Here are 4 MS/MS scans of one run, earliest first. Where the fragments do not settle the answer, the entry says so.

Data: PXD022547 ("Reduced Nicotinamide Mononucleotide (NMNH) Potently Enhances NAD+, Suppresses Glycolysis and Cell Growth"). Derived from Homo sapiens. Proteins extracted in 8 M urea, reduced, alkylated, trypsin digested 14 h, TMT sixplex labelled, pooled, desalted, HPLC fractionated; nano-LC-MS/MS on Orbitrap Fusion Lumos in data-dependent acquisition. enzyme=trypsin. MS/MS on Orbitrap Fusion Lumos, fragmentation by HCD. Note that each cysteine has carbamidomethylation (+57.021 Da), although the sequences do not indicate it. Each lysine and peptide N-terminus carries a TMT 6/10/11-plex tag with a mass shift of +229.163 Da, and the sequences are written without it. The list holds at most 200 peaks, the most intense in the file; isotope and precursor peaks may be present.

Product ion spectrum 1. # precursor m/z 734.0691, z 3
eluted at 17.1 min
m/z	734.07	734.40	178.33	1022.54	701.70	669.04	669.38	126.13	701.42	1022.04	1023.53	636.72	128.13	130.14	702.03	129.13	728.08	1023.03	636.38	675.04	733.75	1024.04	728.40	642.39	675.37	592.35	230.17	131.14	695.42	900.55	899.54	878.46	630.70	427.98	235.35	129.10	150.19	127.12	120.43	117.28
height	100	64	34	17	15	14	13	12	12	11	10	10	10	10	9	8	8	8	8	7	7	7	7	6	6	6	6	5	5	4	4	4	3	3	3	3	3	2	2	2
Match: no confident match
Neutral mass: 2199.185 Da

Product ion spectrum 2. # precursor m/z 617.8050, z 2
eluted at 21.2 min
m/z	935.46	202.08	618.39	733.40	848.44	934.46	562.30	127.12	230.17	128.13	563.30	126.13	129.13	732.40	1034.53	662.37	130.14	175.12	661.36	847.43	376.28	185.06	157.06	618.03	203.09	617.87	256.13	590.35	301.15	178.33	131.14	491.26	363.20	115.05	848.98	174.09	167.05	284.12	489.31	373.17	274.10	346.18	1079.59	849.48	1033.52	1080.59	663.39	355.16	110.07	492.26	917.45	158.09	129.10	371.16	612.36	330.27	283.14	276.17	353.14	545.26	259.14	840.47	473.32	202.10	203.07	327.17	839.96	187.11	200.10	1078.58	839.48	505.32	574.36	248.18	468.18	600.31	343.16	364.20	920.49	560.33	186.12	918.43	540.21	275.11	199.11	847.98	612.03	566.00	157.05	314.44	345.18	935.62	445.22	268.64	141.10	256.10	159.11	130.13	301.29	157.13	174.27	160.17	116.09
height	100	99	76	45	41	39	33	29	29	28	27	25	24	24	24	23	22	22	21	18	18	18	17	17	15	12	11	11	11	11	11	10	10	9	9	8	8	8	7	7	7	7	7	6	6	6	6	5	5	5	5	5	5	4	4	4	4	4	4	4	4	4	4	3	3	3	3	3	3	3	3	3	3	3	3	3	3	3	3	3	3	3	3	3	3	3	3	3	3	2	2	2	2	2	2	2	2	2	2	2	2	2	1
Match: not identified
Neutral mass: 1233.595 Da

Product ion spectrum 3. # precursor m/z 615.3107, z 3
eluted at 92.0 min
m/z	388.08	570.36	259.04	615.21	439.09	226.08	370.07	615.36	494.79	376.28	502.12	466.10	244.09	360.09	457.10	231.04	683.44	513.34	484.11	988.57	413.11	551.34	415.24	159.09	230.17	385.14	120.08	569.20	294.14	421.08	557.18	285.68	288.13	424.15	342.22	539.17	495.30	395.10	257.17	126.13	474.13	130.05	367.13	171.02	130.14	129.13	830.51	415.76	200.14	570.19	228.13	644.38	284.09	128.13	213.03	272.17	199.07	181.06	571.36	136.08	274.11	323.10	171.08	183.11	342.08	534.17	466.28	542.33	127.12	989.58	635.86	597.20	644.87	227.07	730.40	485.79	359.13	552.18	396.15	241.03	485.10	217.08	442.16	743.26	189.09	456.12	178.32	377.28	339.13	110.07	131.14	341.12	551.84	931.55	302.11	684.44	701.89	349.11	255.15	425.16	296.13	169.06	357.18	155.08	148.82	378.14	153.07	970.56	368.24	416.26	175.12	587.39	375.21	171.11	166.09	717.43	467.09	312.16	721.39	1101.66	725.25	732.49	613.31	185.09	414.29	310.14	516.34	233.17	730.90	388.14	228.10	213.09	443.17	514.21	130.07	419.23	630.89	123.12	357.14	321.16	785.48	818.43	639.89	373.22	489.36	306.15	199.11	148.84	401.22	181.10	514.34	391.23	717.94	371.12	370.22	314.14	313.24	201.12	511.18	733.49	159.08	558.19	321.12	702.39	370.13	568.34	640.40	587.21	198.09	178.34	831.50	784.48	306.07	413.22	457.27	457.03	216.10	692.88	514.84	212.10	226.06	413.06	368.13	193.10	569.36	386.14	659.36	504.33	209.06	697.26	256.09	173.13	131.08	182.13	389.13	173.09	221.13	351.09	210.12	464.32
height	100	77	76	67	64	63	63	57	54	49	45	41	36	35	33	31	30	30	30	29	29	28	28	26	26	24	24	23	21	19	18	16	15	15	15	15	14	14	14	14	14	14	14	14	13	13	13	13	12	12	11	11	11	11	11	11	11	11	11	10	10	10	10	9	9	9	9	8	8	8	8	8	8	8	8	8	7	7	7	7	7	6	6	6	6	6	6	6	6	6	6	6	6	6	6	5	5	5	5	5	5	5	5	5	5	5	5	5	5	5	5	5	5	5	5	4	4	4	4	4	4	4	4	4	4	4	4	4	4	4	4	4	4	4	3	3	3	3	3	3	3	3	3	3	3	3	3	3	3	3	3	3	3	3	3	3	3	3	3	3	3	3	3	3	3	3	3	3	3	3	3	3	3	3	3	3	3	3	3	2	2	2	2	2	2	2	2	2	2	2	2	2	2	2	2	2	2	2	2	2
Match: not identified
Neutral mass: 1842.910 Da

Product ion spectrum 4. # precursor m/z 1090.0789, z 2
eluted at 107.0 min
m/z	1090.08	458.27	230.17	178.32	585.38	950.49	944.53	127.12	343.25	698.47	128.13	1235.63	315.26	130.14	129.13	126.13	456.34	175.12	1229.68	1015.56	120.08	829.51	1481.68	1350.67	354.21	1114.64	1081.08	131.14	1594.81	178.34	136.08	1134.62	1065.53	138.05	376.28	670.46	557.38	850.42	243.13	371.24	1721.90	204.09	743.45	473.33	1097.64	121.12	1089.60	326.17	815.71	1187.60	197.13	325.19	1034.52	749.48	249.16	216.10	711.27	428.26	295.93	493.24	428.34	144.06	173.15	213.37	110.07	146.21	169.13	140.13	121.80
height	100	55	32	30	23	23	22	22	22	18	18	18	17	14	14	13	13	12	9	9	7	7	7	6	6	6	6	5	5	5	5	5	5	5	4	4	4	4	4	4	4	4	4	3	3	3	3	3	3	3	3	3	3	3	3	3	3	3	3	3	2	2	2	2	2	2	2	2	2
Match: no reliable match
Neutral mass: 2178.143 Da